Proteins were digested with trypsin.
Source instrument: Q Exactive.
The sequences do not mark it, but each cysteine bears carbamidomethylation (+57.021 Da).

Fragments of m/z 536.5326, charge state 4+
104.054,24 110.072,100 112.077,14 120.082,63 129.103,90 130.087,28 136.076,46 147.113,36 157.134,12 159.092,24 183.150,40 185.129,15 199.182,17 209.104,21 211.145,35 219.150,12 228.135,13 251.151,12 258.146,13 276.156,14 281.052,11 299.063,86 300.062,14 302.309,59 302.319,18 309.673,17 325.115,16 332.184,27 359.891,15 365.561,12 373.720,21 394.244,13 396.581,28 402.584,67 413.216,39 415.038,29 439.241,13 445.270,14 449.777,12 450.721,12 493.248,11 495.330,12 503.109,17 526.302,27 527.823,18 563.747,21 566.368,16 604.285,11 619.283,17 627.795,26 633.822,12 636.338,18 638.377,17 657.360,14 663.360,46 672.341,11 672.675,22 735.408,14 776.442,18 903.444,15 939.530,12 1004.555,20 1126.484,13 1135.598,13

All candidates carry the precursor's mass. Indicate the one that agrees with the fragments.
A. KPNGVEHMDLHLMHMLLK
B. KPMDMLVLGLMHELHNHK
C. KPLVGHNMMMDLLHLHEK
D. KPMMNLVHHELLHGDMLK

Final answer: C, KPLVGHNMMMDLLHLHEK. Matching the b and y ions to the spectrum gives 3 for A, 2 for B, 16 for C and 2 for D.

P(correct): 99%
Marked peaks:
- immonium M, 104.054
- immonium H, 110.072
- y1-H2O, 129.103
- y1-NH3, 130.087
- y1, 147.113
- b4-NH3²⁺, 211.145
- y2-H2O, 258.146
- y2, 276.156
- y5²⁺, 332.184
- b7²⁺, 373.720
- y3, 413.216
- b8²⁺, 439.241
- y7²⁺, 445.270
- b5, 495.330
- y4, 526.302
- b11-NH3²⁺, 619.283
- b11²⁺, 627.795
- y10²⁺, 633.822
- y5, 663.360
- y17³⁺, 672.341
- y17³⁺ 13C, 672.675
- y6, 776.442
- y8, 1004.555
- y9, 1135.598